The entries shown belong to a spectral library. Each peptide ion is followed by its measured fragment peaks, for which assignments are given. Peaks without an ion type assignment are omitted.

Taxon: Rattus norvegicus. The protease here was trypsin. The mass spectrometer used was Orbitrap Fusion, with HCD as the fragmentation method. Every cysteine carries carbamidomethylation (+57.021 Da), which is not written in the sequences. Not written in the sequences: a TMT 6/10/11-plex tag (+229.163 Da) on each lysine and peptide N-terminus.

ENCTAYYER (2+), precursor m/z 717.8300
(136.076, 100) imm. Y
(158.092, 19) y1-NH3
(175.119, 90) y1
(230.170, 76) tag ion
(265.118, 15) internal YE-CO
(275.081, 17) internal NC
(287.135, 14) y2-NH3
(293.113, 12) internal YE
(299.139, 15) internal YY-CO
(304.161, 9) y2
(315.112, 6) internal CTA-H2O
(327.134, 5) internal YY
(331.218, 25) a1
(333.123, 5) internal CTA
(358.118, 11) internal NCT-H2O
(359.213, 34) b1
(376.129, 5) internal NCT
(445.261, 6) a2
(447.165, 7) internal NCTA
(450.198, 17) y3-NH3
(467.225, 11) y3
(473.256, 20) b2
(605.291, 21) a3
(613.262, 9) y4-NH3
(630.288, 13) y4
(633.287, 27) b3
(701.325, 16) y5
(706.339, 23) a4
(734.334, 52) b4
(777.376, 27) a5
(787.360, 8) b5-H2O
(802.374, 12) y6
(805.371, 90) b5
(940.439, 23) a6
(962.403, 11) y7
(968.434, 40) b6
(1059.419, 8) y8-NH3
(1076.445, 27) y8
(1103.504, 6) a7
(1131.499, 9) b7
Probability: 99%

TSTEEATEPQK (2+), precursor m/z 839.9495
(226.118, 7) internal PQ
(230.170, 100) tag ion
(231.097, 3) internal TE
(259.092, 3) internal EE
(303.223, 17) a1
(331.218, 23) b1
(376.276, 43) y1
(390.255, 8) a2
(400.240, 3) b2-H2O
(418.250, 19) b2
(487.307, 4) y2-NH3
(491.303, 10) a3
(501.288, 5) b3-H2O
(504.335, 10) y2
(519.298, 13) b3
(601.387, 96) y3
(620.346, 16) a4
(630.330, 3) b4-H2O
(648.341, 32) b4
(712.419, 6) y4-H2O
(730.430, 9) y4
(749.389, 18) a5
(759.374, 2) b5-H2O
(777.383, 47) b5
(820.425, 8) a6
(830.945, 4) prec-H2O^2
(831.478, 7) y5
(848.420, 31) b6
(902.514, 7) y6
(921.473, 9) a7
(931.457, 11) b7-H2O
(949.468, 21) b7
(1031.558, 5) y7
(1050.515, 10) a8
(1060.500, 9) b8-H2O
(1078.510, 23) b8
(1160.599, 3) y8
(1303.623, 2) b10
(1348.680, 3) y10
Probability: 99%